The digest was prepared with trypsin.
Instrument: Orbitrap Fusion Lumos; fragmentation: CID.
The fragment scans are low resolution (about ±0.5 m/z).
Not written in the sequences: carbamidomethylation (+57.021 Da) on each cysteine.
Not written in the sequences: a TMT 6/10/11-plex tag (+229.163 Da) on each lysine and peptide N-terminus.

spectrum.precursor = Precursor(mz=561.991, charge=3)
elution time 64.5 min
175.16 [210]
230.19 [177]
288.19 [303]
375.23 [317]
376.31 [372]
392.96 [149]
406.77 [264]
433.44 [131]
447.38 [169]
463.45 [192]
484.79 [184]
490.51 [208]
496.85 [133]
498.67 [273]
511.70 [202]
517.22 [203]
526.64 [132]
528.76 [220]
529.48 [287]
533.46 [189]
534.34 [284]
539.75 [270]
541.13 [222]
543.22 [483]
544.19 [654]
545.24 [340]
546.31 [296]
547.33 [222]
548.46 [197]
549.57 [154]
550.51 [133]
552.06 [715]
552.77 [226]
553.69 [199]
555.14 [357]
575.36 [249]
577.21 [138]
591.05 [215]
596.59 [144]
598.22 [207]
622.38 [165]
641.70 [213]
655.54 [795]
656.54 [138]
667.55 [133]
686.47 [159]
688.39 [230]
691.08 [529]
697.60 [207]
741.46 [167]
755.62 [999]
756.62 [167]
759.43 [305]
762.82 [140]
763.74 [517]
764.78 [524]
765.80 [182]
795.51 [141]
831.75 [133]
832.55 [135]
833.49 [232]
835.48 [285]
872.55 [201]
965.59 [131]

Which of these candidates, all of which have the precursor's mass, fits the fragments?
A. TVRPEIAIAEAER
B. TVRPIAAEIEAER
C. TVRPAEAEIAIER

Candidate A, TVRPEIAIAEAER. Count of matched b and y ions: 16 for A, 8 for B and 4 for C.

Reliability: confident
Assignments: 175.16 y1+; 375.23 y3+; 575.36 y5+; 288.19 y5++; 688.39 y6+; 759.43 y7+; 872.55 y8+; 406.77 b5++; 463.45 b6++; 555.14 b8++; 591.05 b9++; 655.54 b10++; 691.08 b11++; 755.62 b12++; 795.51 b5-NH3+